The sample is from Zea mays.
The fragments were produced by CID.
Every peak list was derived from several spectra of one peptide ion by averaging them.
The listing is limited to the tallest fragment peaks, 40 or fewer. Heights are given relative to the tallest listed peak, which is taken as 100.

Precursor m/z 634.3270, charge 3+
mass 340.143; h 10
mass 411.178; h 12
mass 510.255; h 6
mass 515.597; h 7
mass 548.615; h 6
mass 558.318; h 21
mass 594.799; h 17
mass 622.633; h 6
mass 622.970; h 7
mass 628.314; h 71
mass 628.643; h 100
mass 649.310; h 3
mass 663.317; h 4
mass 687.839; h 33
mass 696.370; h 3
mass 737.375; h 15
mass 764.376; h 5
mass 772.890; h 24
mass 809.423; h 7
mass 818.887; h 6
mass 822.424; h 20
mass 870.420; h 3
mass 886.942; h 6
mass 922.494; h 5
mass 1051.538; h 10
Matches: {"QEVAVWHELNHPNVTK": "very high, 99%"}
Modifications: none; Chemical formula: C85H129N25O25; Calculated monoisotopic mass: 1899.9591 Da; Intensity explained: 94%
Peak identities:
y5: 558.318
y7: 809.423
y8: 922.494
y9: 1051.538
y10^2: 594.799
y11^2: 687.839
y12^2: 737.375
y13^2: 772.890
y13^3: 515.597
y14^2: 822.424
y14^3: 548.615
y15^2: 886.942
y13-NH3^2: 764.376
b3-NH3: 340.143
b4-NH3: 411.178
b5-NH3: 510.255
b11-H2O^2: 663.317
b14-NH3^2: 818.887
precursor-H2O^3: 628.314
precursor-NH3^3: 628.643